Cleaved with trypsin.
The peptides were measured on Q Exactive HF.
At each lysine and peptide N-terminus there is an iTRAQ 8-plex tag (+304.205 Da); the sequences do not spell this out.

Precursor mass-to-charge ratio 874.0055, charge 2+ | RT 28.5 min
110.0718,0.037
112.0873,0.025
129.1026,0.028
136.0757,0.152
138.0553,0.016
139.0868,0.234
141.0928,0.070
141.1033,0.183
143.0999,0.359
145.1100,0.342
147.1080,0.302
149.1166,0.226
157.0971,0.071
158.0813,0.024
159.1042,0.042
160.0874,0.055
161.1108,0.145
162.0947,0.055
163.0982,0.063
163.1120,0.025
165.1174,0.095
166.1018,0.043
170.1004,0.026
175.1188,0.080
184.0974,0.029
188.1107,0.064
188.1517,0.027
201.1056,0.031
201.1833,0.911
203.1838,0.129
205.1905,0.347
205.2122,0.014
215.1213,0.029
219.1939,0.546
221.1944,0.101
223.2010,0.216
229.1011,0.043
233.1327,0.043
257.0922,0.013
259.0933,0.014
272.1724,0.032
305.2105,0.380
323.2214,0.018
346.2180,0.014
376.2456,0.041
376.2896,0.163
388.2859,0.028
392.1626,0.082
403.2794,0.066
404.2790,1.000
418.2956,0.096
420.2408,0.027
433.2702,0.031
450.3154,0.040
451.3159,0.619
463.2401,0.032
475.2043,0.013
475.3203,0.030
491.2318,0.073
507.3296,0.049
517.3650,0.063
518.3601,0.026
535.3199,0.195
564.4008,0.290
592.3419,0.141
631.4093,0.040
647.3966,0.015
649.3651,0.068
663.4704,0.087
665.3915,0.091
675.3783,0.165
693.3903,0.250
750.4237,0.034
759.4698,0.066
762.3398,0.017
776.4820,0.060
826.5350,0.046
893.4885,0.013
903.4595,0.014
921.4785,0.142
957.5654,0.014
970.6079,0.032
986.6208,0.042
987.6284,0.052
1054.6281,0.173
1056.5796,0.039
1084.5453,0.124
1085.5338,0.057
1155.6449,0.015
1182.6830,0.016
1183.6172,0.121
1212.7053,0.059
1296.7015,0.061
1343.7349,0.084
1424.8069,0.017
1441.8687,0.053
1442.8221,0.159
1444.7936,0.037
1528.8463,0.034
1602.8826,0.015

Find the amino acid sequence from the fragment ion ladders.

The precursor is at m/z 874.0055, its charge is 2+, and its neutral mass is 1745.996 Da.

Starting from water plus a proton (19.018), the y series reads from the C-terminus:
y1 451.3159: +432.2981 = K(+304.21)
y2 564.4008: +113.0849 = L/I
y3 663.4704: +99.0696 = V
y4 826.5350: +163.0646 = Y
y5 957.5654: +131.0304 = M
y6 1054.6281: +97.0627 = P
y8 1212.7053: +158.0772 = a gap that may be A + S, or G + T (this step gives no order)
y9 1343.7349: +131.0296 = M
Gap from the last y ion to MH+: 403.27 = V with the terminal +304.21

b series | from N-terminus | start H+ (1.007):
b1 404.2790: +403.2717 = V with the terminal +304.21
b2 535.3199: +131.0409 = M
b3 592.3419: +57.0220 = G
b4 693.3903: +101.0484 = T
b6 921.4785: +228.0882 = a gap that may be M + P, or N + N (this step gives no order)
b7 1084.5453: +163.0668 = Y
b8 1183.6172: +99.0719 = V
b9 1296.7015: +113.0843 = L/I
Gap between the last b ion and the whole peptide (MH+, less water): 432.29 = K(+304.21)

Peptide matched to the spectrum: VMGTPMYVIK, computed mass 1746.003 Da. Note that the steps do not separate L from I.

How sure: confident
Peak labels:
* 136.0757 = immonium Y
* 305.2105 = intact tag
* 376.2896 = a_1
* 392.1626 = int PMY
* 404.2790 = b_1
* 451.3159 = y_1
* 491.2318 = int PMYV
* 507.3296 = a_2
* 535.3199 = b_2
* 564.4008 = y_2
* 592.3419 = b_3
* 663.4704 = y_3
* 665.3915 = a_4
* 675.3783 = b_4-H2O
* 693.3903 = b_4
* 826.5350 = y_4
* 893.4885 = a_6
* 903.4595 = b_6-H2O
* 921.4785 = b_6
* 957.5654 = y_5
* 1054.6281 = y_6
* 1084.5453 = b_7
* 1183.6172 = b_8
* 1212.7053 = y_8
* 1296.7015 = b_9
* 1343.7349 = y_9
Apparently also in the isolation window: VLNQPLPDLK/2 at m/z 873.04, with b_2 517.3650, b_3 631.4093, b_4 759.4698, y_4 776.4820, y_6 986.6208